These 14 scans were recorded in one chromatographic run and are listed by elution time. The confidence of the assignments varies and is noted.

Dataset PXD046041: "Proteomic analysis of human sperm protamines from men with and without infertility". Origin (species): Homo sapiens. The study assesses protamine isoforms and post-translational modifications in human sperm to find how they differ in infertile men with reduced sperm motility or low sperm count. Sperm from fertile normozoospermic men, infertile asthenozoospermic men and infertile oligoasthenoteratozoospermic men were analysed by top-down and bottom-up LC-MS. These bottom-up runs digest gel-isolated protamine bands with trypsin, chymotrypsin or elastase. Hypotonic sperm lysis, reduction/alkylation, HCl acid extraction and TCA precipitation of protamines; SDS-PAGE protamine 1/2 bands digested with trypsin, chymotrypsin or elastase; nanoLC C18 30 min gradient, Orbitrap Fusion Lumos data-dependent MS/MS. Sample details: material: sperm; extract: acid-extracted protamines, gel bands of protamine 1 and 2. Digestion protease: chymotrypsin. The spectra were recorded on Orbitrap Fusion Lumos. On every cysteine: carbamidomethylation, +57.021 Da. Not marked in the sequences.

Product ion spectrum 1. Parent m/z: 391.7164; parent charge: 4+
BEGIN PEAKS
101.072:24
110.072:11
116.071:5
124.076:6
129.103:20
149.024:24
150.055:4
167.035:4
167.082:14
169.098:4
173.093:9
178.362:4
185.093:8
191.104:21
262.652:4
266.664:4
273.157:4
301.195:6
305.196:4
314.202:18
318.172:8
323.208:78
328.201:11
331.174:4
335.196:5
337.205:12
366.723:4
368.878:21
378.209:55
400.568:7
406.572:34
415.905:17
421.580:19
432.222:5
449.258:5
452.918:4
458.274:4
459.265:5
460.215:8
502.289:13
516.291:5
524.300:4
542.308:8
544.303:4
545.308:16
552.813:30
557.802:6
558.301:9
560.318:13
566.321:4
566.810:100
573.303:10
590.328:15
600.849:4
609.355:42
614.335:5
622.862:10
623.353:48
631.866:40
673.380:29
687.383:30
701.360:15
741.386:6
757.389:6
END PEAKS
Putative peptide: SKRSTISSREIQTA
ID confidence: confident, 99%
Precursor mass error: -0.7 ppm; Protein's organism: Homo sapiens; Order not shown by the fragments: S1-T5, S7-R9, T13-A14
Explained peaks:
m/z 101.072: Imm-Q
m/z 173.093: y2-H2O
m/z 191.104: y2
m/z 328.201: b6-H2O++
m/z 331.174: internal SSR
m/z 335.196: b9+++
m/z 337.205: b6++
m/z 378.209: b10+++
m/z 415.905: b11+++
m/z 458.274: internal RSTI
m/z 460.215: internal SSRE
m/z 502.289: b9++
m/z 542.308: b5-H2O
m/z 557.802: b10-H2O++
m/z 558.301: b10-NH3++
m/z 560.318: b5
m/z 566.810: b10++
m/z 623.353: b11++
m/z 687.383: b12++

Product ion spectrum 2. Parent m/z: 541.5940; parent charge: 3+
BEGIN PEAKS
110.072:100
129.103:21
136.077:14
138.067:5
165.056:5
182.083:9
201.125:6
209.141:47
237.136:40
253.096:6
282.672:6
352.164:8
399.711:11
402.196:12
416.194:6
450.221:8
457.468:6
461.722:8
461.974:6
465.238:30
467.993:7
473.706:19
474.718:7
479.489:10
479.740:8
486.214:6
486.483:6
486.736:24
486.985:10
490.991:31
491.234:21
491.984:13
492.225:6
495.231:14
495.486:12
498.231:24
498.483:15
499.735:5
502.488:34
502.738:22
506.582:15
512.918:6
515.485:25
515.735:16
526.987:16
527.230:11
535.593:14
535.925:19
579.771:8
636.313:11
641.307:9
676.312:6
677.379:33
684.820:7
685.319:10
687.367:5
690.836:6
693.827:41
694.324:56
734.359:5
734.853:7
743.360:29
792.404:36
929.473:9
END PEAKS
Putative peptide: HVDINDHDWTRKS
ID confidence: confident, 99%
Precursor mass error: +0.3 ppm; Protein's organism: Homo sapiens; Order not shown by the fragments: N5-D6, W9-S13
Explained peaks:
m/z 110.072: Imm-H
m/z 209.141: a2
m/z 237.136: b2
m/z 253.096: internal DH
m/z 352.164: b3
m/z 416.194: b7++
m/z 473.706: b8++
m/z 535.593: precursor-H2O+++
m/z 535.925: precursor-NH3+++
m/z 579.771: y9++
m/z 636.313: y10++
m/z 676.312: b6-H2O
m/z 677.379: y5
m/z 684.820: y11-H2O++
m/z 685.319: y11-NH3++
m/z 693.827: y11++
m/z 694.324: b6
m/z 734.359: y12-H2O++
m/z 734.853: y12-NH3++
m/z 743.360: y12++
m/z 792.404: y6

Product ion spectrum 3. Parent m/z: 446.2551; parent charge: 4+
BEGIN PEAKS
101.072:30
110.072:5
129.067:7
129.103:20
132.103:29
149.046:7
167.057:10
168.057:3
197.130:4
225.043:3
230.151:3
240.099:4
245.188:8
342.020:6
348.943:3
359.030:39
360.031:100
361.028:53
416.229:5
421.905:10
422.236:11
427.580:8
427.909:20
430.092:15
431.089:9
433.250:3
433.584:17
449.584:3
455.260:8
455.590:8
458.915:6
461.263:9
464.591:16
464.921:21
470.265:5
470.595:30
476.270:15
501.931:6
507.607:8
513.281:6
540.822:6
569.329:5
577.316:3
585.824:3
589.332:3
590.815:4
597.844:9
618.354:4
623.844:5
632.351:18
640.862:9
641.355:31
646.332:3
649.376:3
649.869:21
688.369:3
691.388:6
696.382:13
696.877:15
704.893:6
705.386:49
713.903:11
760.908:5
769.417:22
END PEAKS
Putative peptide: KTTKSQRHLGGSQQLL
ID confidence: confident, 99%
Precursor mass error: +0.3 ppm; Protein's organism: Homo sapiens; Order not shown by the fragments: K1-T2, T3-L9
Explained peaks:
m/z 101.072: Imm-Q
m/z 110.072: Imm-H
m/z 132.103: y1
m/z 230.151: b2
m/z 245.188: y2
m/z 427.909: b12+++
m/z 470.595: b13+++
m/z 513.281: b14+++
m/z 540.822: b9++
m/z 569.329: b10++
m/z 589.332: b11-NH3++
m/z 597.844: b11++
m/z 632.351: b12-H2O++
m/z 641.355: b12++
m/z 696.382: b13-H2O++
m/z 696.877: b13-NH3++
m/z 705.386: b13++
m/z 760.908: b14-NH3++
m/z 769.417: b14++

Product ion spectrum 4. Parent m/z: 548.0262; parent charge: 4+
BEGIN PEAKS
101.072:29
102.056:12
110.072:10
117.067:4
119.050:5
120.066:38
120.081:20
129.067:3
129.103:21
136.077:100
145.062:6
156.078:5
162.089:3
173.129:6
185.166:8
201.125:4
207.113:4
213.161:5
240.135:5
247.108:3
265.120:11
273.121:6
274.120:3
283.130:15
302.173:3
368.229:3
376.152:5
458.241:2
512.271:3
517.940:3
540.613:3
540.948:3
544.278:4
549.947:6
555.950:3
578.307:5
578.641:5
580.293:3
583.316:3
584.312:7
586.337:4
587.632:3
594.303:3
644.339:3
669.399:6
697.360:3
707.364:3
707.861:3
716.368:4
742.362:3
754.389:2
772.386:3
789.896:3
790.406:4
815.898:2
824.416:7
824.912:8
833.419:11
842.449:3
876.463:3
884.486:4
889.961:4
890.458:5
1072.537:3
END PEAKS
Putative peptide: SGQKGKQQTESKGSFSIQYT
ID confidence: confident, 99%
Precursor mass error: -0.2 ppm; Protein's organism: Homo sapiens; Order not shown by the fragments: S1-G2, K4-G5, T9-E10, G13-S14
Explained peaks:
m/z 101.072: Imm-Q
m/z 102.056: y1-H2O
m/z 117.067: a2
m/z 120.066: y1
m/z 120.081: Imm-F
m/z 136.077: Imm-Y
m/z 145.062: b2
m/z 173.129: internal SI-CO
m/z 201.125: internal SI
m/z 265.120: y2-H2O
m/z 273.121: b3
m/z 283.130: y2
m/z 458.241: b5
m/z 555.950: b16+++
m/z 580.293: b11++
m/z 586.337: b6
m/z 644.339: b12++
m/z 707.364: b14-H2O++
m/z 707.861: b14-NH3++
m/z 716.368: b14++
m/z 789.896: b15++
m/z 790.406: b15++ M+1
m/z 824.912: b16-NH3++
m/z 833.419: b16++
m/z 842.449: b8
m/z 889.961: b17++
m/z 890.458: b17++ M+1
m/z 1072.537: b10

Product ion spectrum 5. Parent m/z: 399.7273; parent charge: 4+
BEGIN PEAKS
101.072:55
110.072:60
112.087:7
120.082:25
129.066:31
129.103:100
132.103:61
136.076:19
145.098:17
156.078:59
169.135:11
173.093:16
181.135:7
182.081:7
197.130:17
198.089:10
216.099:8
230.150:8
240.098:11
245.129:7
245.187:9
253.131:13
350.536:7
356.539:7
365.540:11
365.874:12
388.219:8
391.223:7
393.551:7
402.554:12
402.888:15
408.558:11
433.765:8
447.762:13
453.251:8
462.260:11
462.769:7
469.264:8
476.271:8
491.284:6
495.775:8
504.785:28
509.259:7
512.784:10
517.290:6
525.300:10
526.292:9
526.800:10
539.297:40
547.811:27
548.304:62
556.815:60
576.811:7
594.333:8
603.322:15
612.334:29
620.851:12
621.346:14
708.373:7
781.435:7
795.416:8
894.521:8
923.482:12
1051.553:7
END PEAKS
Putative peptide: ATKSKQHLGGSQQLL
ID confidence: confident, 99%
Precursor mass error: +0.6 ppm; Protein's organism: Homo sapiens; Order not shown by the fragments: A1-T2, K3-S4, K5-H7
Explained peaks:
m/z 101.072: Imm-Q
m/z 110.072: Imm-H
m/z 132.103: y1
m/z 145.098: a2
m/z 173.093: b2
m/z 245.187: y2
m/z 365.874: b11+++
m/z 388.219: b4
m/z 391.223: b7++
m/z 408.558: b12+++
m/z 447.762: b8++
m/z 476.271: b9++
m/z 495.775: b10-H2O++
m/z 504.785: b10++
m/z 539.297: b11-H2O++
m/z 548.304: b11++
m/z 603.322: b12-H2O++
m/z 612.334: b12++
m/z 781.435: b7
m/z 894.521: b8

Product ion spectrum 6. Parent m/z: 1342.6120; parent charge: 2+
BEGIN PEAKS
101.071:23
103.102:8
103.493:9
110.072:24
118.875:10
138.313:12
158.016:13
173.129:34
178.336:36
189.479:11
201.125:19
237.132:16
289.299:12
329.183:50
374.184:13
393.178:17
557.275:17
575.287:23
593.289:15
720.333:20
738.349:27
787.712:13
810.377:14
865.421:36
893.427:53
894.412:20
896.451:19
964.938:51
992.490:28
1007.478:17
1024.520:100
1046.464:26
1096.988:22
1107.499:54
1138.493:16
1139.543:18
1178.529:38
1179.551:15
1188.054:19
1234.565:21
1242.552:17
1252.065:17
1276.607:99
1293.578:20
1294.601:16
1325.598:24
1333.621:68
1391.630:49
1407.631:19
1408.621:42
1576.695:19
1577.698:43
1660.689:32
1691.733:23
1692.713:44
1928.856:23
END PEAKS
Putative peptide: SIQYTYHVDAN(deam)DHDQSRKSQQY
ID confidence: probable, 90%
Precursor mass error: +7.3 ppm; Protein's organism: Homo sapiens; Order not shown by the fragments: S1-I2, S16-Q20
Explained peaks:
m/z 101.071: Imm-Q
m/z 110.072: Imm-H
m/z 173.129: a2
m/z 201.125: b2
m/z 237.132: internal HV
m/z 329.183: b3
m/z 393.178: internal QYT
m/z 575.287: b5-H2O
m/z 593.289: b5
m/z 738.349: b6-H2O
m/z 865.421: a7
m/z 893.427: b7
m/z 896.451: y7
m/z 964.938: y16++
m/z 992.490: b8
m/z 1007.478: y8-NH3
m/z 1024.520: y8
m/z 1046.464: y17++
m/z 1096.988: y18++
m/z 1107.499: b9
m/z 1139.543: y9
m/z 1178.529: b10
m/z 1179.551: b20-NH3++
m/z 1188.054: b20++
m/z 1242.552: y20++
m/z 1252.065: b21++
m/z 1276.607: y10
m/z 1293.578: b11
m/z 1294.601: b11 M+1
m/z 1333.621: precursor-H2O++
m/z 1391.630: y11
m/z 1408.621: b12
m/z 1577.698: y13
m/z 1660.689: b14
m/z 1692.713: y14
m/z 1928.856: y16

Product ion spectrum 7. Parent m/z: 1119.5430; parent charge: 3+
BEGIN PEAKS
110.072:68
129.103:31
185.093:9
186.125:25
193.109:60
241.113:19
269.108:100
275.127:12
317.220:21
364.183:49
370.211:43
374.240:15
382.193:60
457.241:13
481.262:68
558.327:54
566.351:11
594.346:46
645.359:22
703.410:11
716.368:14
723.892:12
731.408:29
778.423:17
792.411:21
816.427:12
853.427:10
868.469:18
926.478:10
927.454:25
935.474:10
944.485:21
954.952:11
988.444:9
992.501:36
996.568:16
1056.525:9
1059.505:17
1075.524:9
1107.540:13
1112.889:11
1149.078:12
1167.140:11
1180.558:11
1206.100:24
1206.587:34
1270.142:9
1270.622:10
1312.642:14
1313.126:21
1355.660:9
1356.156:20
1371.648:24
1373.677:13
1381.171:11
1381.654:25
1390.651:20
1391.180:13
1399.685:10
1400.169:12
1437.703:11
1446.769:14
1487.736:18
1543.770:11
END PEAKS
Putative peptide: HMIVIHHKGGQAHHGTQN(deam)PSQDQGNSPSGKGL selected as M+1
ID confidence: possible, 55%
Other possibilities: HMIVIHHKGGQAHHGTQNPSQ(deam)DQGNSPSGKGL selected as M+1 - unlikely, 25%; HMIVIHHKGGQAHHGTQNPSQDQGNSPSGKGL selected as M+2 - unlikely, 5%; another sequence or form - unlikely, 15%
Either deamidation, or the instrument picked a heavier isotope.
Protein's organism: Homo sapiens
Explained peaks, assuming the first:
m/z 110.072: Imm-H
m/z 185.093: internal PS
m/z 186.125: internal KG
m/z 241.113: a2
m/z 269.108: b2
m/z 275.127: internal HH
m/z 317.220: y3
m/z 364.183: b3-H2O
m/z 370.211: internal PSGK
m/z 374.240: y4
m/z 382.193: b3
m/z 481.262: b4
m/z 558.327: y6
m/z 566.351: a5
m/z 594.346: b5
m/z 645.359: y7
m/z 703.410: a6
m/z 723.892: b13++
m/z 731.408: b6
m/z 792.411: b14++
m/z 816.427: y9
m/z 868.469: b7
m/z 926.478: y10-H2O
m/z 927.454: y10-NH3
m/z 935.474: b17++
m/z 944.485: y10
m/z 996.568: b8
m/z 1059.505: y11
m/z 1149.078: b21++
m/z 1180.558: y24++
m/z 1206.587: b22++
m/z 1270.622: b23++
m/z 1313.126: y26++
m/z 1356.156: b25++
m/z 1371.648: y14
m/z 1381.654: y27++
m/z 1390.651: b26-H2O++
m/z 1391.180: b26-NH3++
m/z 1399.685: b26++
m/z 1400.169: b26++ M+1
m/z 1446.769: b13
m/z 1487.736: y29++

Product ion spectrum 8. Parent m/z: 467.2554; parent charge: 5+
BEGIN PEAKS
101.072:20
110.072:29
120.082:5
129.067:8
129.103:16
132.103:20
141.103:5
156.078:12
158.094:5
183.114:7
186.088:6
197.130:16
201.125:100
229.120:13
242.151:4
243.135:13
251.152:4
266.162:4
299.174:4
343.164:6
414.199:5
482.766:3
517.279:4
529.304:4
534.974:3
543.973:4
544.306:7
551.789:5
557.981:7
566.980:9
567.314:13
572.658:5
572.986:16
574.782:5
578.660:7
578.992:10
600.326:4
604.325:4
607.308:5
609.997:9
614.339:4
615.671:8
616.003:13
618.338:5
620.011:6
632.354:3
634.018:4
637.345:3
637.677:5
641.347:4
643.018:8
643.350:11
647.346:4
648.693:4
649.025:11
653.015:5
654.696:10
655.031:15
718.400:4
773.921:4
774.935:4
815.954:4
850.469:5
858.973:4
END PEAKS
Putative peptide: GPPGPPGLPGHGIPGIKGKPGPQGY
ID confidence: possible, 40%
Other possibilities: KKGGGTALAIVTSGELDSSVTEVL - unlikely, 15%; another sequence or form - possible, 45%
The fragments do not clearly separate these candidates.
Explained peaks, assuming the first:
m/z 101.072: Imm-Q
m/z 110.072: Imm-H
m/z 482.766: b11++
m/z 607.308: b14-H2O++
m/z 643.018: y20+++
m/z 643.350: y20+++ M+1

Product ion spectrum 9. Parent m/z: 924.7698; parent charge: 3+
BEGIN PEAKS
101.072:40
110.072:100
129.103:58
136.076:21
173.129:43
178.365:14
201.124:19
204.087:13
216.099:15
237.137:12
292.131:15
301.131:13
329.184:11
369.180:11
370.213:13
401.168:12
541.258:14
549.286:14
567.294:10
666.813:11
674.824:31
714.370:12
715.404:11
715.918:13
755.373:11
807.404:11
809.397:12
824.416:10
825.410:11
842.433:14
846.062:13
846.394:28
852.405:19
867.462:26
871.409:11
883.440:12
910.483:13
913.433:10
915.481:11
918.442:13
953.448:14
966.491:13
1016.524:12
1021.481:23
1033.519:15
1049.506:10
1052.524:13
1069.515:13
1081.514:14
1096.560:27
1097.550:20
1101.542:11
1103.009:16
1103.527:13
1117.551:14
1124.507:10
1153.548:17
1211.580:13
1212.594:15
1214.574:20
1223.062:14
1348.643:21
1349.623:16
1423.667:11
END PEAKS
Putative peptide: SIQHTYHVDINDHDWTRKSQQY selected as M+1
ID confidence: confident, 99%
Protein's organism: Homo sapiens; Order not shown by the fragments: S1-I2, H7-V8, I10-D12, T16-Y22
Explained peaks:
m/z 101.072: Imm-Q
m/z 110.072: Imm-H
m/z 136.076: Imm-Y
m/z 173.129: a2
m/z 201.124: b2
m/z 216.099: internal SQ
m/z 237.137: internal HV
m/z 292.131: y2-H2O
m/z 301.131: internal YH
m/z 329.184: b3
m/z 541.258: b9++
m/z 549.286: b5-H2O
m/z 567.294: b5
m/z 674.824: y10++
m/z 910.483: y7
m/z 918.442: precursor-H2O+++
m/z 966.491: b8
m/z 1021.481: y16++
m/z 1081.514: b9
m/z 1096.560: y8
m/z 1097.550: y8 M+1
m/z 1103.009: y17++
m/z 1103.527: y17++ M+1
m/z 1153.548: y18++
m/z 1211.580: y9
m/z 1212.594: y9 M+1
m/z 1223.062: b20-NH3++
m/z 1348.643: y10
m/z 1423.667: b12

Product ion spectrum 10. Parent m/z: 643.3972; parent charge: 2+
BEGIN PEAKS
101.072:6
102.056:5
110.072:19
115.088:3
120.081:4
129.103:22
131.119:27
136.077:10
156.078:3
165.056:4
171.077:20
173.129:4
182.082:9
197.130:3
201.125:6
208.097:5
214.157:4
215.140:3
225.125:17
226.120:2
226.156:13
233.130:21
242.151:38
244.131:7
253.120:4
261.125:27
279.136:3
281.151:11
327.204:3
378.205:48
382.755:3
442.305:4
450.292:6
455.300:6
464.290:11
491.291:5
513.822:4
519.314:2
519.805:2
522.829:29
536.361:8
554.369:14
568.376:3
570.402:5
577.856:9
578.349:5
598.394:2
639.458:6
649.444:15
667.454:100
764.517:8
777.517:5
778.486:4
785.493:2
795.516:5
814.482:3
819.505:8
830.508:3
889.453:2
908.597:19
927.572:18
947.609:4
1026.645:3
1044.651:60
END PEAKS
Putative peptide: IQPKTKVIPYV
ID confidence: confident, 99%
Precursor mass error: -0.6 ppm; Protein's organism: Bos taurus; Order not shown by the fragments: I1-Q2, P3-K4, T5-V7, Y10-V11
Explained peaks:
m/z 101.072: Imm-Q
m/z 136.077: Imm-Y
m/z 214.157: a2
m/z 225.125: b2-NH3
m/z 242.151: b2
m/z 281.151: y2
m/z 327.204: internal PKT
m/z 378.205: y3
m/z 442.305: internal TKVI
m/z 455.300: internal PKTK
m/z 491.291: y4
m/z 513.822: y9-H2O++
m/z 522.829: y9++
m/z 554.369: internal PKTKV
m/z 577.856: y10-H2O++
m/z 578.349: y10-NH3++
m/z 667.454: internal PKTKVI
m/z 778.486: b7-NH3
m/z 795.516: b7
m/z 819.505: y7
m/z 908.597: b8
m/z 1026.645: y9-H2O
m/z 1044.651: y9

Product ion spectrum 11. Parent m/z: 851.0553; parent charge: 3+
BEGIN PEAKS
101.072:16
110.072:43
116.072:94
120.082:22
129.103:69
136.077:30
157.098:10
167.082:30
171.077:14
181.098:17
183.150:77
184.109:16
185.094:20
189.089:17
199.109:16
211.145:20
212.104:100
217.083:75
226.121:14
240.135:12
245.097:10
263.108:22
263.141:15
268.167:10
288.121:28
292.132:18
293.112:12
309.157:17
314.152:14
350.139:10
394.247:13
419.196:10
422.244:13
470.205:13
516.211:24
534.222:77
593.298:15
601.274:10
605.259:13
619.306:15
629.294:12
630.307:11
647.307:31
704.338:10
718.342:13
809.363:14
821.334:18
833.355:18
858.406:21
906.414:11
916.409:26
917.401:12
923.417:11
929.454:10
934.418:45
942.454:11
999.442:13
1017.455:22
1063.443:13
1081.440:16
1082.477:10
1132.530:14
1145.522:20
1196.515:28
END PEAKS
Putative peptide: TDAPSFSDIPNPIGSENSEKTTM(ox)P
ID confidence: probable, 90%
Precursor mass error: +0.3 ppm; Protein's organism: Bos taurus; Order not shown by the fragments: T1-D2, P4-D8, P10-N11, P12-I13, G14-E16, N17-E19, K20-T22
Explained peaks:
m/z 116.072: y1
m/z 120.082: Imm-F
m/z 189.089: a2
m/z 199.109: y2-CH4SO
m/z 217.083: b2
m/z 245.097: y2-H2O
m/z 263.108: y2
m/z 268.167: internal PIG
m/z 288.121: b3
m/z 309.157: internal PNP
m/z 350.139: internal FSD
m/z 419.196: internal PSFS
m/z 422.244: internal IPNP
m/z 534.222: internal PSFSD
m/z 593.298: y5
m/z 647.307: internal PSFSDI
m/z 704.338: y6-H2O
m/z 821.334: b8
m/z 906.414: a9
m/z 916.409: b9-H2O
m/z 917.401: b9-H2O M+1
m/z 923.417: y8
m/z 934.418: b9
m/z 1132.530: y21++
m/z 1145.522: b11
m/z 1196.515: y11

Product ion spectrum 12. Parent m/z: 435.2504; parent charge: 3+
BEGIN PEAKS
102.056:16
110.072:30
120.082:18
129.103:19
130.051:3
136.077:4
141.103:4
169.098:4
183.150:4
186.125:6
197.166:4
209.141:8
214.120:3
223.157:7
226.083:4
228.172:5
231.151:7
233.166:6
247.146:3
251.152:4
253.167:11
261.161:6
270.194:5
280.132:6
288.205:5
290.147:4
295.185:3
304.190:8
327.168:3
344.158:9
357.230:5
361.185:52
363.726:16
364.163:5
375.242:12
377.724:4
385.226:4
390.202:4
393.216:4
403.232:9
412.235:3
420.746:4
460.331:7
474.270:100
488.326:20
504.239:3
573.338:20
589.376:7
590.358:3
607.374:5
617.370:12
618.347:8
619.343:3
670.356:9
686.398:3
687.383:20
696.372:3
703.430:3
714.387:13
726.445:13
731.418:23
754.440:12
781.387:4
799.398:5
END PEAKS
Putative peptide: KVFLENVIRDA
ID confidence: confident, 99%
Precursor mass error: -0.2 ppm; Protein's organism: Homo sapiens; Order not shown by the fragments: K1-V2, R9-A11
Explained peaks:
m/z 102.056: Imm-E
m/z 120.082: Imm-F
m/z 186.125: internal NV-CO
m/z 214.120: internal NV
m/z 228.172: b2
m/z 233.166: internal FL-CO
m/z 247.146: internal VF
m/z 261.161: internal FL
m/z 270.194: internal IR
m/z 344.158: y3-NH3
m/z 357.230: b3-H2O
m/z 361.185: y3
m/z 375.242: b3
m/z 385.226: internal IRD
m/z 390.202: internal FLE
m/z 460.331: a4
m/z 474.270: y4
m/z 488.326: b4
m/z 573.338: y5
m/z 589.376: a5
m/z 617.370: b5
m/z 670.356: y6-NH3
m/z 687.383: y6
m/z 714.387: b6-NH3
m/z 731.418: b6
m/z 799.398: y7-NH3

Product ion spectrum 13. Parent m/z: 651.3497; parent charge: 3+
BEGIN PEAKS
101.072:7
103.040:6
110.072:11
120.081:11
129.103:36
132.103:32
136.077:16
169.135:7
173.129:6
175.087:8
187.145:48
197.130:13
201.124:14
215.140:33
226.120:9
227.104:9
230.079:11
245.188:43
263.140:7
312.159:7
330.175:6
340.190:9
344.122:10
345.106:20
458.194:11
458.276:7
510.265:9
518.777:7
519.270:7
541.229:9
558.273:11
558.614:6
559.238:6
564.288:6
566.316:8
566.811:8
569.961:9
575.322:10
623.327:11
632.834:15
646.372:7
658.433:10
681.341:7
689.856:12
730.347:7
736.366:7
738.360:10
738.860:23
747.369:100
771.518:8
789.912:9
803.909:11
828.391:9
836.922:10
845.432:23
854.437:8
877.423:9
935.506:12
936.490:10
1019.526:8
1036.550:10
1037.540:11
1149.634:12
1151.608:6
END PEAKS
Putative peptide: KNSKYNSLTIN(deam)NDITLL
ID confidence: possible, 60%
Other possibilities: KNSKYN(deam)SLTINNDITLL - unlikely, 30%; KNSKYNSLTINN(deam)DITLL - unlikely, 5%
The doubt is over which residue is modified.
Protein's organism: Bos taurus
Explained peaks, assuming the first:
m/z 132.103: y1
m/z 136.077: Imm-Y
m/z 173.129: internal SL-CO
m/z 187.145: internal LT-CO
m/z 197.130: internal LT-H2O
m/z 201.124: internal SL
m/z 215.140: internal LT
m/z 226.120: b2-NH3
m/z 230.079: internal N(deam)N
m/z 245.188: y2
m/z 330.175: internal NSK
m/z 345.106: internal N(deam)ND
m/z 458.194: internal IN(deam)ND
m/z 458.276: b4
m/z 510.265: b9-NH3++
m/z 518.777: b9++
m/z 519.270: b9++ M+1
m/z 566.316: b10-H2O++
m/z 566.811: b10-NH3++
m/z 575.322: b10++
m/z 632.834: b11++
m/z 681.341: b12-NH3++
m/z 689.856: b12++
m/z 738.360: b13-H2O++
m/z 738.860: b13-NH3++
m/z 747.369: b13++
m/z 803.909: b14++
m/z 845.432: b15-H2O++
m/z 854.437: b15++
m/z 935.506: b8
m/z 1019.526: b9-NH3
m/z 1036.550: b9
m/z 1037.540: b9 M+1
m/z 1149.634: b10

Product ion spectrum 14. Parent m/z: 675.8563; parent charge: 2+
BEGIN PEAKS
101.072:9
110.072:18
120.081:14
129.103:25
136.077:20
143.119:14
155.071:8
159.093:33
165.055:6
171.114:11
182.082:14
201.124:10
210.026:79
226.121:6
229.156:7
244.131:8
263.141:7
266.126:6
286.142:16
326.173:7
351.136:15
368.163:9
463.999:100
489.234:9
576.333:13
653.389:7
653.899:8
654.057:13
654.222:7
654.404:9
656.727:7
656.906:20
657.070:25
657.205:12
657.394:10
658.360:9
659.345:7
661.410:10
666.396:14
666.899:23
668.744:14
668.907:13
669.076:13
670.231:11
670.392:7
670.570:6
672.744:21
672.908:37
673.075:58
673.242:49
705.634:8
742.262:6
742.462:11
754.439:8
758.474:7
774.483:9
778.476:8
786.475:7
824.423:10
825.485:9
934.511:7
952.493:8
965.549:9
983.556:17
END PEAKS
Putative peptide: GLDIQKVAGTWY
ID confidence: confident, 98%
Precursor mass error: +0.1 ppm; Protein's organism: Bos taurus; Order not shown by the fragments: G1-L2, K6-V7, G9-T10
Explained peaks:
m/z 101.072: Imm-Q
m/z 136.077: Imm-Y
m/z 143.119: a2
m/z 159.093: Imm-W
m/z 171.114: b2
m/z 182.082: y1
m/z 286.142: b3
m/z 368.163: y2
m/z 754.439: b7
m/z 824.423: y7
m/z 825.485: b8
m/z 952.493: y8
m/z 965.549: b10-H2O
m/z 983.556: b10